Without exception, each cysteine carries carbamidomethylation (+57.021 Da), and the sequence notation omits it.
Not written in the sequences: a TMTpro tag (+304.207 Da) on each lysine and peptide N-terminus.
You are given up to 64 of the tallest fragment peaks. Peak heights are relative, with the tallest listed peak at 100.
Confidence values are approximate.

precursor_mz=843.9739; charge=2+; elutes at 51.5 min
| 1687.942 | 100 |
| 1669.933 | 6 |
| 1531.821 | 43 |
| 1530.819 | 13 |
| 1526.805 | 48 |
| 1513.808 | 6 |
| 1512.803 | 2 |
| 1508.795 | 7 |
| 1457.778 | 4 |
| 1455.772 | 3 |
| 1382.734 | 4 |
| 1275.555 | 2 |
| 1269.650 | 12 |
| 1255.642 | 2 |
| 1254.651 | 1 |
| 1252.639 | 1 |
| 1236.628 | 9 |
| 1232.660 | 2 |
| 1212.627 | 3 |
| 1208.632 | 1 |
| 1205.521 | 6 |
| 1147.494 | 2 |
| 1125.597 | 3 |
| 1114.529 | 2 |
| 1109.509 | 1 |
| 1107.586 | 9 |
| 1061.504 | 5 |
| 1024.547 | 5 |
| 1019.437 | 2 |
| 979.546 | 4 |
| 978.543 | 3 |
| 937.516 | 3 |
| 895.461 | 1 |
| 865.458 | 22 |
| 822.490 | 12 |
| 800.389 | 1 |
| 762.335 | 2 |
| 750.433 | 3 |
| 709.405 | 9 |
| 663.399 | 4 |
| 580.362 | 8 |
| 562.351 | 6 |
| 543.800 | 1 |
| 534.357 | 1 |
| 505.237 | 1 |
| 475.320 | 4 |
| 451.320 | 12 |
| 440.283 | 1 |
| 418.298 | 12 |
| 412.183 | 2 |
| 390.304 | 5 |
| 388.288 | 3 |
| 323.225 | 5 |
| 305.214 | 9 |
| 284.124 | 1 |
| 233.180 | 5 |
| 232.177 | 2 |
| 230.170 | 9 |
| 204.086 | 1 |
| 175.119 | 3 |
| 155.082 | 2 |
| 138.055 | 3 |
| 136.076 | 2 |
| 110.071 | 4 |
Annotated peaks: y1 +K (451.32), y2 +E (580.36), y3 +E (709.41), y4 +I (822.49), y5 +D (937.52), y6 +S (1024.55), y7 +T (1125.60), y8 +S (1212.63), y9 +G (1269.65), b1 +L (418.30), b2 +G (475.32), b3 +S (562.35), b4 +T (663.40), b5 +S (750.43), b6 +D (865.46), b7 +I (978.54), b8 +E (1107.59), b9 +E (1236.63), a1 (390.30), a3 (534.36), a9 (1208.63), intact tag (305.21)
Candidates, best first:
1. LGSTSDIEEK - 0.99
Formula: C60[13C]14H125N13[15N]4O26
Precursor mass error: -0.0 ppm
Explained intensity: 33%
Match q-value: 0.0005
Taxon: Rattus norvegicus
Observed mass: 1685.933 Da
Stretches of unproven order: none

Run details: The sample originates from Rattus norvegicus. Experimental condition: material: hippocampus; time: young adult (8 weeks old at start); tmt mix: ethanol gavage and water gavage rats; fraction: 21. Protein digestion was performed with trypsin. MS/MS acquired on Q Exactive HF.